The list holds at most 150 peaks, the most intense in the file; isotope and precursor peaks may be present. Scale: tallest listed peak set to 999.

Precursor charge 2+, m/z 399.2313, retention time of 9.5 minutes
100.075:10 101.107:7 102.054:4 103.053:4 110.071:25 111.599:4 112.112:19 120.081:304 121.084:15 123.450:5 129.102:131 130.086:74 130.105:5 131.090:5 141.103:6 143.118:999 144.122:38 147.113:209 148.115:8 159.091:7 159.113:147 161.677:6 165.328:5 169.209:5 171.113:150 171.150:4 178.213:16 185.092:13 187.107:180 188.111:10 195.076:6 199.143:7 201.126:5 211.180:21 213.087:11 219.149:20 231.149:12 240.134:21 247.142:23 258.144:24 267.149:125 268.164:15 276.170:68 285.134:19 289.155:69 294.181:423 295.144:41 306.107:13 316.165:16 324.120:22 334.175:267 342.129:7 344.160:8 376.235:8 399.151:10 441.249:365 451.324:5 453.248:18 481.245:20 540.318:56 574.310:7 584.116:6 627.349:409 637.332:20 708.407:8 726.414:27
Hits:
1) AVSVFFK - 99%
PTMs: none | Molecular formula: C40H60N8O9 | Error: -0.3 ppm | Backbone bonds with an ion: 6 of 6 | Measured neutral mass: 796.448 Da
Peaks accounted for: 143.118 = a2+ | 294.181 = y2+ | 627.349 = y5+ | 441.249 = y3+ | 120.081 = F immonium | 334.175 = int SVF | 147.113 = y1+ | 187.107 = int VS | 171.113 = b2+ | 159.113 = int VS-CO | 129.102 = y1-H2O+ | 267.149 = int FF-CO | 130.086 = y1-NH3+ | 276.170 = y2-H2O+ | 540.318 = y4+ | 295.144 = int FF | 144.122 = a2+ isotope | 726.414 = y6+ | 258.144 = b3+ | 247.142 = int VF | 240.134 = b3-H2O+ | 219.149 = int VF-CO | 481.245 = int SVFF | 316.165 = int SVF-H2O | 121.084 = F immonium isotope | 188.111 = int VS isotope | 148.115 = y1+ isotope | 708.407 = y6-H2O+ | 101.107 = K immonium | 130.105 = y1-H2O+ isotope | 131.090 = y1-NH3+ isotope

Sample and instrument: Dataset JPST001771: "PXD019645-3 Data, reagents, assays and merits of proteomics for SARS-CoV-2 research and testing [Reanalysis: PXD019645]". Conditions of this sample: material: cells. Digestion enzyme: trypsin. Instrument: Orbitrap Fusion Lumos.